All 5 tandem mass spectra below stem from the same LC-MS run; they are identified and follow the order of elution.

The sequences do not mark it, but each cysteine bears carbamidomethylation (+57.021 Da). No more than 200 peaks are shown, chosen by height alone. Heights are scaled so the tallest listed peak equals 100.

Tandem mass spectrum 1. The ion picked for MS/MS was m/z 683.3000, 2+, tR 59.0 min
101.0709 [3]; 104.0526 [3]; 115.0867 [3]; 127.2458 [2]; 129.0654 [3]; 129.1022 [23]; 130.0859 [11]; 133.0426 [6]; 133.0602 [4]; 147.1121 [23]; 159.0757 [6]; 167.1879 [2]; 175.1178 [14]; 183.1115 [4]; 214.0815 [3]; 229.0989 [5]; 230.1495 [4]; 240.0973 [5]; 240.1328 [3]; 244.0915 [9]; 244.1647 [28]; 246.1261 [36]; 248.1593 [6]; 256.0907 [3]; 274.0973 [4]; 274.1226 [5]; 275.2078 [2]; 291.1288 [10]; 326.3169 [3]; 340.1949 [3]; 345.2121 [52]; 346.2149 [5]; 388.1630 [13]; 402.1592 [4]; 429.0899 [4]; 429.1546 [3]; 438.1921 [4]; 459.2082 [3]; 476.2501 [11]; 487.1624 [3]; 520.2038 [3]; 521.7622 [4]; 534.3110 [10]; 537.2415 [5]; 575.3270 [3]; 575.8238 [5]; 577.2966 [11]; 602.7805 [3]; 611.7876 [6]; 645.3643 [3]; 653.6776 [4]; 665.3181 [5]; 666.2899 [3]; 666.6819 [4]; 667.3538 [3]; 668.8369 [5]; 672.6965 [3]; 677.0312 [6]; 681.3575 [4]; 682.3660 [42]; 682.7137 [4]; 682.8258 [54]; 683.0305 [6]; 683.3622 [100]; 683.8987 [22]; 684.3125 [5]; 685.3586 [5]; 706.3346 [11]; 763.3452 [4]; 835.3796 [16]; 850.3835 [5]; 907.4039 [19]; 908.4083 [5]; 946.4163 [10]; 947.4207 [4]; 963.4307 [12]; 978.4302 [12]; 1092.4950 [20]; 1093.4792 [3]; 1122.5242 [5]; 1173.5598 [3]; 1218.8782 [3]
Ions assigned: [(147.1121, "y1"), (248.1593, "y2"), (345.2121, "y3"), (476.2501, "y4"), (577.2966, "y5"), (706.3346, "y6"), (835.3796, "y7"), (963.4307, "y8"), (159.0757, "b2"), (274.0973, "b3"), (402.1592, "b4"), (129.1022, "y1-H2O"), (130.0859, "y1-NH3"), (230.1495, "y2-H2O"), (946.4163, "y8-NH3"), (537.2415, "y9-H2O(2+)"), (256.0907, "b3-H2O"), (101.0709, "imm. Q"), (104.0526, "imm. M"), (346.2149, "y3 iso1"), (947.4207, "y8-NH3 iso1")]
Sequence: TGDQQEETMPTK picked at isotope +1
Posterior probability: 90%

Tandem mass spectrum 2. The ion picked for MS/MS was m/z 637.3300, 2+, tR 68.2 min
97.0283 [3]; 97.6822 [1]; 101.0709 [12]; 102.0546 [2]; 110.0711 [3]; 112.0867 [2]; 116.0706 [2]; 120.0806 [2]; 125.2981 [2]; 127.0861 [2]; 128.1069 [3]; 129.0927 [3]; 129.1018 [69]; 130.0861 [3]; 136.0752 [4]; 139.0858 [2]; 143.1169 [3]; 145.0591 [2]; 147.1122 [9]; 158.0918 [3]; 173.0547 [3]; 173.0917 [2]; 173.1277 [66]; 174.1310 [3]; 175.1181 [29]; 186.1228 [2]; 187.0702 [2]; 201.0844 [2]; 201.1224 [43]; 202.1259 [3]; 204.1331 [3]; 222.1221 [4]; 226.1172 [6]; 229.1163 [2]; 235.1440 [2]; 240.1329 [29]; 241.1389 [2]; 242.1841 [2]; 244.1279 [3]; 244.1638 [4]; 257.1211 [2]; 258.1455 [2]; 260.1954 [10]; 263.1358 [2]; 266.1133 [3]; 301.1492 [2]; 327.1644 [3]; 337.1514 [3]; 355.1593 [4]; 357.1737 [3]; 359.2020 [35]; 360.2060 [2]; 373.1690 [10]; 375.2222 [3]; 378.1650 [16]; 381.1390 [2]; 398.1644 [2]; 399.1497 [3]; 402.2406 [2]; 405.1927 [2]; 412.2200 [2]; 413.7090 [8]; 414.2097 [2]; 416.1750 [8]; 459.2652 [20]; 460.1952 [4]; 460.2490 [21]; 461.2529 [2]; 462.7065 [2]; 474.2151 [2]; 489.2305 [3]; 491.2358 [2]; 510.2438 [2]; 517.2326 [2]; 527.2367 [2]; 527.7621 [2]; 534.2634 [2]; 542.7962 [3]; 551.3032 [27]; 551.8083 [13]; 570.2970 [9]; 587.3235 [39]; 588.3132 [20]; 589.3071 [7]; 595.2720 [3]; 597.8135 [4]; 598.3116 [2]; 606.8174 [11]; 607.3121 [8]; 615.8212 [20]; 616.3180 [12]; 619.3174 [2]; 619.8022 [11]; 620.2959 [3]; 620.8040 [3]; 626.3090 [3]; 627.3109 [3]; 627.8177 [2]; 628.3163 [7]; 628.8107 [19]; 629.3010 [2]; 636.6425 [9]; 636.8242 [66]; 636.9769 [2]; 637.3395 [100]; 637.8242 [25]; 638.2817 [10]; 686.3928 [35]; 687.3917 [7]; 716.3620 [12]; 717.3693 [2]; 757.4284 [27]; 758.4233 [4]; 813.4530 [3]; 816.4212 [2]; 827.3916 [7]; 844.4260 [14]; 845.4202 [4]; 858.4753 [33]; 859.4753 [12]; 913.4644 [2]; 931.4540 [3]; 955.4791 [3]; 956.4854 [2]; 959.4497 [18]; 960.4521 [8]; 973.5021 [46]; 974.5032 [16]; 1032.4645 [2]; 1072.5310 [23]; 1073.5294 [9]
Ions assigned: [(175.1181, "y1"), (402.2406, "y3"), (459.2652, "y4"), (587.3235, "y5"), (686.3928, "y6"), (757.4284, "y7"), (858.4753, "y8"), (973.5021, "y9"), (551.3032, "y10(2+)"), (173.0547, "b1"), (301.1492, "b2"), (416.1750, "b3"), (158.0918, "y1-NH3"), (570.2970, "y5-NH3"), (398.1644, "b3-H2O"), (399.1497, "b3-NH3"), (145.0591, "a1"), (628.3163, "precursor-H2O(2+)"), (628.8107, "precursor-NH3(2+)"), (101.0709, "imm. Q"), (102.0546, "imm. E"), (112.0867, "imm. R-NH3"), (551.8083, "y10(2+) iso1"), (687.3917, "y6 iso1"), (859.4753, "y8 iso1"), (974.5032, "y9 iso1")]
Sequence: (carb)-EKDTAVQGNIR
Posterior probability: 90%

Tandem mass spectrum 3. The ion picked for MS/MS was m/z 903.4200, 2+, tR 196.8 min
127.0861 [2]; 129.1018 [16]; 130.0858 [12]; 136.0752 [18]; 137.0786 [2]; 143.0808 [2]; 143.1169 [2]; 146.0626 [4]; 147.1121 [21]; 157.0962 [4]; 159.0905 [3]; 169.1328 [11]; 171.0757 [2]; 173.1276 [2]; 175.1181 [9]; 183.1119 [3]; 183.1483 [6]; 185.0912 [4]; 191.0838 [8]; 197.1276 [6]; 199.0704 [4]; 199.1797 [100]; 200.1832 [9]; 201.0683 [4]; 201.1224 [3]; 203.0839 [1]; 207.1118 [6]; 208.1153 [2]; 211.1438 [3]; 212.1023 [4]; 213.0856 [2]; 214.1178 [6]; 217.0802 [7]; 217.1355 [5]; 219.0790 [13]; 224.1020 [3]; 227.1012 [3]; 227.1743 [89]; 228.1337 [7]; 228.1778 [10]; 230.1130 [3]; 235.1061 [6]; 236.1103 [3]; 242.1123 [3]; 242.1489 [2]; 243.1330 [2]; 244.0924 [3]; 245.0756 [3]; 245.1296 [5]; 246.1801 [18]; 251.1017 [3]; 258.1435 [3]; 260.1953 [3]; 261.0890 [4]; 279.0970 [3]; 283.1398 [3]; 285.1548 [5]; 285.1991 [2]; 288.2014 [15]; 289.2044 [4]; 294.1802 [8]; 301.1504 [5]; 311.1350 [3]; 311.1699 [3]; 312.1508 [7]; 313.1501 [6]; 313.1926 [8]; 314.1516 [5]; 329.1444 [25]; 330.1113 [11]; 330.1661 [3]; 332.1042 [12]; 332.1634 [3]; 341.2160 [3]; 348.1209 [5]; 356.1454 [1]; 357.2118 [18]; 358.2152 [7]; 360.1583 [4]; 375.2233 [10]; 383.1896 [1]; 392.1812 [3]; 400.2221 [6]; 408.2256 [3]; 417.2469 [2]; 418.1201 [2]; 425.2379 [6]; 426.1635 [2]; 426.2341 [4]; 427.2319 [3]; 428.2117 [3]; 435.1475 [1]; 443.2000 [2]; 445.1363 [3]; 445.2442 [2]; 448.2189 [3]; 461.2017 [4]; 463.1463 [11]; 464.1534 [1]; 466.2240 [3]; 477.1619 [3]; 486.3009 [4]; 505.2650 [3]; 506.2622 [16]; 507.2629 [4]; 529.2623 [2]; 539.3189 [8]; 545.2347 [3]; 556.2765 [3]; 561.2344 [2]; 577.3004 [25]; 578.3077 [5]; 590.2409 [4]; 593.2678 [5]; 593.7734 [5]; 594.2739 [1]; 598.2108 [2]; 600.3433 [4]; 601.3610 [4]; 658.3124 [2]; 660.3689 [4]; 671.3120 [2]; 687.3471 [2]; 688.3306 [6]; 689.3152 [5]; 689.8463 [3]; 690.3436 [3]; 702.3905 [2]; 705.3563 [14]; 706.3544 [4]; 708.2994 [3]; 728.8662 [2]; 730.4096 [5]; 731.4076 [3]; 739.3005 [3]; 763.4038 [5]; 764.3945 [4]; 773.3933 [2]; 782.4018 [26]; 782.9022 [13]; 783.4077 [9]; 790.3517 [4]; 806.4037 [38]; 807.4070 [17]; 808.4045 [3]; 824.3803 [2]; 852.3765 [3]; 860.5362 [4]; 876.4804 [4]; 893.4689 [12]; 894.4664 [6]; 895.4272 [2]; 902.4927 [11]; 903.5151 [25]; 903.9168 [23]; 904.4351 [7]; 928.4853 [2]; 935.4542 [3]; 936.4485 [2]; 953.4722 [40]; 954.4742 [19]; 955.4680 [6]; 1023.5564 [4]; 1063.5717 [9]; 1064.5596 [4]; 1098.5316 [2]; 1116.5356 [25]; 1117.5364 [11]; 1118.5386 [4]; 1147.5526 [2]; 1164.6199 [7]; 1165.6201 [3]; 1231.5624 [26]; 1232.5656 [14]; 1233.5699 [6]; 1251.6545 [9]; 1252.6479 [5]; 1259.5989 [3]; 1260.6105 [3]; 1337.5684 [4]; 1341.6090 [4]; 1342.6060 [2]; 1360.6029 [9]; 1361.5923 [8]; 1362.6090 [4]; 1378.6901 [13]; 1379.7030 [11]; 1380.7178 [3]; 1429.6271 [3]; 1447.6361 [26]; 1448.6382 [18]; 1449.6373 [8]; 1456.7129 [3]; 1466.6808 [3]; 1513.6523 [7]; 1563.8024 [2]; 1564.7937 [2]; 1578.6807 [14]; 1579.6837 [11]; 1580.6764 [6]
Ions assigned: [(147.1121, "y1"), (246.1801, "y2"), (375.2233, "y3"), (506.2622, "y4"), (577.3004, "y5"), (705.3563, "y6"), (806.4037, "y7"), (953.4722, "y8"), (1116.5356, "y9"), (1231.5624, "y10"), (1360.6029, "y11"), (1447.6361, "y12"), (1578.6807, "y13"), (227.1743, "b2"), (445.2442, "b4"), (689.3152, "b6"), (852.3765, "b7"), (129.1018, "y1-H2O"), (130.0858, "y1-NH3"), (357.2118, "y3-H2O"), (687.3471, "y6-H2O"), (688.3306, "y6-NH3"), (935.4542, "y8-H2O"), (1098.5316, "y9-H2O"), (1429.6271, "y12-H2O"), (427.2319, "b4-H2O"), (556.2765, "b5-H2O"), (199.1797, "a2"), (824.3803, "a7"), (191.0838, "int. MS-CO"), (199.0704, "int. SE-H2O"), (201.0683, "int. MS-H2O"), (203.0839, "int. AM"), (212.1023, "int. TQ-H2O"), (217.0802, "int. SE"), (217.1355, "int. LM-CO"), (219.0790, "int. MS"), (230.1130, "int. TQ"), (245.0756, "int. ED"), (245.1296, "int. LM"), (251.1017, "int. DY-CO"), (261.0890, "int. ME"), (279.0970, "int. DY"), (283.1398, "int. TQA-H2O"), (301.1504, "int. TQA"), (311.1350, "int. YF"), (314.1516, "int. LMS-H2O"), (330.1113, "int. MSE-H2O"), (332.1634, "int. LMS"), (348.1209, "int. MSE"), (360.1583, "int. MEV"), (426.1635, "int. DYF"), (448.2189, "int. FTQA"), (461.2017, "int. LMSE"), (463.1463, "int. MSED"), (136.0752, "imm. Y"), (137.0786, "imm. Y iso1"), (200.1832, "a2 iso1"), (228.1778, "b2 iso1"), (358.2152, "y3-H2O iso1"), (464.1534, "int. MSED iso1"), (507.2629, "y4 iso1"), (578.3077, "y5 iso1"), (706.3544, "y6 iso1"), (807.4070, "y7 iso1"), (808.4045, "y7 iso2"), (954.4742, "y8 iso1"), (1117.5364, "y9 iso1"), (1118.5386, "y9 iso2"), (1232.5656, "y10 iso1"), (1233.5699, "y10 iso2"), (1448.6382, "y12 iso1"), (1449.6373, "y12 iso2"), (1579.6837, "y13 iso1"), (1580.6764, "y13 iso2")]
Sequence: LLMSEDYFTQAMEVK picked at isotope +1
Posterior probability: 90%

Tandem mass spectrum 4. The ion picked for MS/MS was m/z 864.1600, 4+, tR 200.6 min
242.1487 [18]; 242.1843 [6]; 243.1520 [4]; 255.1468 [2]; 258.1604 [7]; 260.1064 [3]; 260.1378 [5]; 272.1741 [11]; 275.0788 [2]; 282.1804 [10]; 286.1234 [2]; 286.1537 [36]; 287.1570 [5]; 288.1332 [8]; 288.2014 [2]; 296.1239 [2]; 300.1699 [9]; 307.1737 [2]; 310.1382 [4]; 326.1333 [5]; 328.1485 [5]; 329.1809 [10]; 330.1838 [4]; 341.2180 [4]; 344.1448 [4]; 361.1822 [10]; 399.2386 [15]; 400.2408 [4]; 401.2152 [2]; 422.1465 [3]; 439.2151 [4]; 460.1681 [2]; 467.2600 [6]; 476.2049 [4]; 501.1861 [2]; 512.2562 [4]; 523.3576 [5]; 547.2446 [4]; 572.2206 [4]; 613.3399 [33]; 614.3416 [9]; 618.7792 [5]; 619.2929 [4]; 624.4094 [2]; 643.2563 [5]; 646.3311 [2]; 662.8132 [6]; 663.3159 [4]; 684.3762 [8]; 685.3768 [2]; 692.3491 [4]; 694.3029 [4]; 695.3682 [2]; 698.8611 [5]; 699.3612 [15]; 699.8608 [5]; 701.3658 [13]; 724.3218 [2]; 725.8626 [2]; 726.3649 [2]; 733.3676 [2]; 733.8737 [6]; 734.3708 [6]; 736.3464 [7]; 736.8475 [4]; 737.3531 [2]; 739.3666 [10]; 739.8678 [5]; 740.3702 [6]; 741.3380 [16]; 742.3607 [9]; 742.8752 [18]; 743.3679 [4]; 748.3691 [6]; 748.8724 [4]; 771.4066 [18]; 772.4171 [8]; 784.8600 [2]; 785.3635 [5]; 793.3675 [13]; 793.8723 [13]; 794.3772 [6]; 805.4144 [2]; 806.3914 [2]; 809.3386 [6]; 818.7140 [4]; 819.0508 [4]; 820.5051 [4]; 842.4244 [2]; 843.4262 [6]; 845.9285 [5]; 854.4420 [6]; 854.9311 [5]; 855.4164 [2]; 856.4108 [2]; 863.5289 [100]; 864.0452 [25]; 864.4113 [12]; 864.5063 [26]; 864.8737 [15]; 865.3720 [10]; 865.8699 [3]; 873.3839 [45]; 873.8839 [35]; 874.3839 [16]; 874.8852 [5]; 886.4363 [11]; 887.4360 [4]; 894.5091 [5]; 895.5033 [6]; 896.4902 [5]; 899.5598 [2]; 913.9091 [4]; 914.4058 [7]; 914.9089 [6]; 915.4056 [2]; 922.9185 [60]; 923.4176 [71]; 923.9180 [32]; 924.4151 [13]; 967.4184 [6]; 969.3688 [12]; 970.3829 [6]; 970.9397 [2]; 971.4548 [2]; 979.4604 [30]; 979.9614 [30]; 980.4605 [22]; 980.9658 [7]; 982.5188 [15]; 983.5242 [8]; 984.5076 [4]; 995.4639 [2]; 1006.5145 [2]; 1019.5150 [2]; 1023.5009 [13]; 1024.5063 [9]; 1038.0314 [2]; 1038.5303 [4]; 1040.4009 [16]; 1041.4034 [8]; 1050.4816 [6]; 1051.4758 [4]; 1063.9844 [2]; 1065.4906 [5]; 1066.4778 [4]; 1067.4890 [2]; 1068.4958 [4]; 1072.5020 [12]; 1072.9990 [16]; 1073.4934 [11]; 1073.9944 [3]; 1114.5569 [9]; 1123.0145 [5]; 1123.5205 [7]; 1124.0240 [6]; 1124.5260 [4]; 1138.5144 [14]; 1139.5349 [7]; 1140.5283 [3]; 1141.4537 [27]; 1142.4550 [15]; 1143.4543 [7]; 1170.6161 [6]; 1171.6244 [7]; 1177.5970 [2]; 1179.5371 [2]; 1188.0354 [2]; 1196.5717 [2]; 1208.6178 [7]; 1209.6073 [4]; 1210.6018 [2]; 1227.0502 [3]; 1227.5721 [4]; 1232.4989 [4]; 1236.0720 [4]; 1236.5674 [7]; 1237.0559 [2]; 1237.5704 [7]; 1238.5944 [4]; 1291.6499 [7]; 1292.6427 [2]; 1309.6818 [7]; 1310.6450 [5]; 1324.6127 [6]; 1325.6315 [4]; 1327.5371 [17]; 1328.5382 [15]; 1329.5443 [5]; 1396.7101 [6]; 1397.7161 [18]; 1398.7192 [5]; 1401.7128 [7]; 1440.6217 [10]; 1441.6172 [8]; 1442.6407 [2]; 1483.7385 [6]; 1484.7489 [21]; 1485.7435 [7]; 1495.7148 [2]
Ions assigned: [(613.3399, "y5"), (307.1737, "y5(2+)"), (684.3762, "y6"), (771.4066, "y7"), (886.4363, "y8"), (1023.5009, "y9"), (512.2562, "y9(2+)"), (1138.5144, "y10"), (1237.5704, "y11"), (619.2929, "y11(2+)"), (1324.6127, "y12"), (662.8132, "y12(2+)"), (736.3464, "y13(2+)"), (793.3675, "y14(2+)"), (873.3839, "y15(2+)"), (922.9185, "y16(2+)"), (979.4604, "y17(2+)"), (1072.5020, "y18(2+)"), (1123.0145, "y19(2+)"), (1236.0720, "y21(2+)"), (242.1843, "b2"), (523.3576, "b5"), (624.4094, "b6"), (982.5188, "b9"), (1208.6178, "b11"), (1495.7148, "b13"), (748.3691, "b13(2+)"), (854.4420, "b15(2+)"), (856.4108, "b22(3+)"), (784.8600, "y14-NH3(2+)"), (913.9091, "y16-H2O(2+)"), (914.4058, "y16-NH3(2+)"), (970.9397, "y17-NH3(2+)"), (1063.9844, "y18-NH3(2+)"), (1227.0502, "y21-H2O(2+)"), (1227.5721, "y21-NH3(2+)"), (1291.6499, "b12-H2O"), (646.3311, "b12-H2O(2+)"), (739.3666, "b13-H2O(2+)"), (845.9285, "b15-NH3(2+)"), (260.1064, "int. VC"), (260.1378, "int. TW-CO"), (272.1741, "int. WI-CO"), (275.0788, "int. CN"), (282.1804, "int. IPA"), (288.1332, "int. TW"), (300.1699, "int. WI"), (310.1382, "int. PET-H2O"), (328.1485, "int. PET"), (399.2386, "int. WIV"), (401.2152, "int. TWI"), (422.1465, "int. CNF"), (460.1681, "int. TEND"), (400.2408, "int. WIV iso1"), (614.3416, "y5 iso1"), (663.3159, "y12(2+) iso1"), (685.3768, "y6 iso1"), (736.8475, "y13(2+) iso1"), (737.3531, "y13(2+) iso2"), (739.8678, "b13-H2O(2+) iso1"), (740.3702, "b13-H2O(2+) iso2"), (748.8724, "b13(2+) iso1"), (785.3635, "y14-NH3(2+) iso1"), (793.8723, "y14(2+) iso1"), (794.3772, "y14(2+) iso2"), (873.8839, "y15(2+) iso1"), (874.3839, "y15(2+) iso2"), (874.8852, "y15(2+) iso3"), (887.4360, "y8 iso1"), (914.9089, "y16-NH3(2+) iso1"), (915.4056, "y16-NH3(2+) iso2"), (923.4176, "y16(2+) iso1"), (923.9180, "y16(2+) iso2"), (924.4151, "y16(2+) iso3"), (979.9614, "y17(2+) iso1"), (980.4605, "y17(2+) iso2"), (980.9658, "y17(2+) iso3"), (983.5242, "b9 iso1"), (1024.5063, "y9 iso1"), (1072.9990, "y18(2+) iso1"), (1073.4934, "y18(2+) iso2"), (1073.9944, "y18(2+) iso3"), (1123.5205, "y19(2+) iso1"), (1124.0240, "y19(2+) iso2"), (1124.5260, "y19(2+) iso3"), (1236.5674, "y21(2+) iso1"), (1292.6427, "b12-H2O iso1")]
Sequence: KIPALTENDPETWIVCNFSVDHDSAPLNNR picked at isotope +1
Posterior probability: 85%

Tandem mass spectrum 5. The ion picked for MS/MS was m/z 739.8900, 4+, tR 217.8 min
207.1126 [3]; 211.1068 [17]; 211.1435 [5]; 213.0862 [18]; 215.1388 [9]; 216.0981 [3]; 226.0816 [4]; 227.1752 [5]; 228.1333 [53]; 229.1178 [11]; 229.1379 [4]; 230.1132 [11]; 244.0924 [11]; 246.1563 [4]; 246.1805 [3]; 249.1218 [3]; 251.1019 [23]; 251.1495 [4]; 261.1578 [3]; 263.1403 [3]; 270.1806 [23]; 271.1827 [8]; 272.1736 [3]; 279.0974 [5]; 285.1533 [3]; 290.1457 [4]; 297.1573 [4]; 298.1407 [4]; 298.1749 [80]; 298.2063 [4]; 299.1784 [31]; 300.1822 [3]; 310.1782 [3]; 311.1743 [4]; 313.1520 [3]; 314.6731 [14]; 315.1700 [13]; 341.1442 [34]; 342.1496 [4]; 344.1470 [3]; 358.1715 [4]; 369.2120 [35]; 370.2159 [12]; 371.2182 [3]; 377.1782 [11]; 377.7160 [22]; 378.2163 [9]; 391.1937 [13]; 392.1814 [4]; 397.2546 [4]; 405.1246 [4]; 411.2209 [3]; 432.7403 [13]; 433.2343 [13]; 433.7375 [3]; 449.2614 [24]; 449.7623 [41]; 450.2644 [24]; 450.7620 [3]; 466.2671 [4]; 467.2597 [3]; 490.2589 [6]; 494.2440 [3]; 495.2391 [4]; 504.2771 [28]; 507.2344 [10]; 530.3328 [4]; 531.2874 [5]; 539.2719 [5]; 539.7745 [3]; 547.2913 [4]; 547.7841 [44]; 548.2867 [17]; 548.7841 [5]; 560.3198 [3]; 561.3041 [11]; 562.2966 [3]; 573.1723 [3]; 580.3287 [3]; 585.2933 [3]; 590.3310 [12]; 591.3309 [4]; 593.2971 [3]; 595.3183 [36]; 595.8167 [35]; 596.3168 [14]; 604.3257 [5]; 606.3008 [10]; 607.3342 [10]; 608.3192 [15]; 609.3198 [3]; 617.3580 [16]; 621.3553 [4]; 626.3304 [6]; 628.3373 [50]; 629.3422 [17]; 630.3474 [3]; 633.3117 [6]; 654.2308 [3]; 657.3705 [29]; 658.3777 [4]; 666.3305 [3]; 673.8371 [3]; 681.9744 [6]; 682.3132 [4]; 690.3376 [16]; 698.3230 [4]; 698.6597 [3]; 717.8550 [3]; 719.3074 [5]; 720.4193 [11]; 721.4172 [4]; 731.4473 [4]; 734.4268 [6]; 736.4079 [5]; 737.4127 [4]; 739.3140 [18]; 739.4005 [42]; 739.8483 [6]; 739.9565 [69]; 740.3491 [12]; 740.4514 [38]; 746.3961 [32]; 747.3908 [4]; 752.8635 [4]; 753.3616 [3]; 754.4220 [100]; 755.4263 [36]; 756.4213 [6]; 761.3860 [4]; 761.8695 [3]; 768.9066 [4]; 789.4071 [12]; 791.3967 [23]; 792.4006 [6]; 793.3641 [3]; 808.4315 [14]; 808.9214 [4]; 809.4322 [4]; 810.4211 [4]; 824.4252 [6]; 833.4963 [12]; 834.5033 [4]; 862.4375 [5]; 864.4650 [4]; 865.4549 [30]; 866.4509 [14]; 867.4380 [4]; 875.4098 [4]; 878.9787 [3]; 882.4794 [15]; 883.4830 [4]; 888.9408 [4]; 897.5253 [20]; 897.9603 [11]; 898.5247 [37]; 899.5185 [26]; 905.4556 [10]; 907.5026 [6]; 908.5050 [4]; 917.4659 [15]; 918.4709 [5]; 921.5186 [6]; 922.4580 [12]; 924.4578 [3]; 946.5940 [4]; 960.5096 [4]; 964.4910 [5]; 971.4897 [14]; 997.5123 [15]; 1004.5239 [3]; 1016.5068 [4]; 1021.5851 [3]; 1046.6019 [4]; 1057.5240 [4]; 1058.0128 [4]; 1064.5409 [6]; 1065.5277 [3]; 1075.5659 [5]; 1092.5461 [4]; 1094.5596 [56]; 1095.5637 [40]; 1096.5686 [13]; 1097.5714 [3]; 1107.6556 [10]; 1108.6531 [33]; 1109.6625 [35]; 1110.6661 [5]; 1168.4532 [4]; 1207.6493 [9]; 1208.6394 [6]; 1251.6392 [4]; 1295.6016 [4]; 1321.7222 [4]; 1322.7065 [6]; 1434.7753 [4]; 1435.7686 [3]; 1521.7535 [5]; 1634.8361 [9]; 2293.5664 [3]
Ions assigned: [(397.2546, "y3"), (560.3198, "y4"), (657.3705, "y5"), (754.4220, "y6"), (377.7160, "y6(2+)"), (882.4794, "y7"), (997.5123, "y8"), (1094.5596, "y9"), (547.7841, "y9(2+)"), (1207.6493, "y10"), (604.3257, "y10(2+)"), (228.1333, "b2"), (315.1700, "b3"), (761.8695, "b14(2+)"), (865.4549, "y7-NH3"), (433.2343, "y7-NH3(2+)"), (539.2719, "y9-NH3(2+)"), (595.3183, "y10-H2O(2+)"), (211.1068, "b2-NH3"), (297.1573, "b3-H2O"), (298.1407, "b3-NH3"), (752.8635, "b14-H2O(2+)"), (1092.5461, "b20-H2O(2+)"), (285.1533, "int. ANV"), (341.1442, "int. PDQ"), (405.1246, "int. SSDD"), (608.3192, "int. PPYHL"), (229.1379, "b2 iso1"), (342.1496, "int. PDQ iso1"), (378.2163, "y6(2+) iso1"), (433.7375, "y7-NH3(2+) iso1"), (539.7745, "y9-NH3(2+) iso1"), (548.2867, "y9(2+) iso1"), (548.7841, "y9(2+) iso2"), (595.8167, "y10-H2O(2+) iso1"), (596.3168, "y10-H2O(2+) iso2"), (609.3198, "int. PPYHL iso1"), (658.3777, "y5 iso1"), (753.3616, "b14-H2O(2+) iso1"), (755.4263, "y6 iso1"), (866.4509, "y7-NH3 iso1"), (883.4830, "y7 iso1"), (1095.5637, "y9 iso1"), (1096.5686, "y9 iso2"), (1097.5714, "y9 iso3")]
Sequence: NLSSDDANVLVWHALLLPDQPPYHLK picked at isotope +1
Posterior probability: 90%

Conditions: This sample is of Homo sapiens origin. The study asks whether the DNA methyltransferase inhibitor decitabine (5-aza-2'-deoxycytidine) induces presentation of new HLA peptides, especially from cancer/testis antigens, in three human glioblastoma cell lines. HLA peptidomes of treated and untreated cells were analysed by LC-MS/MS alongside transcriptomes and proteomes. The spectra were recorded with HCD fragmentation.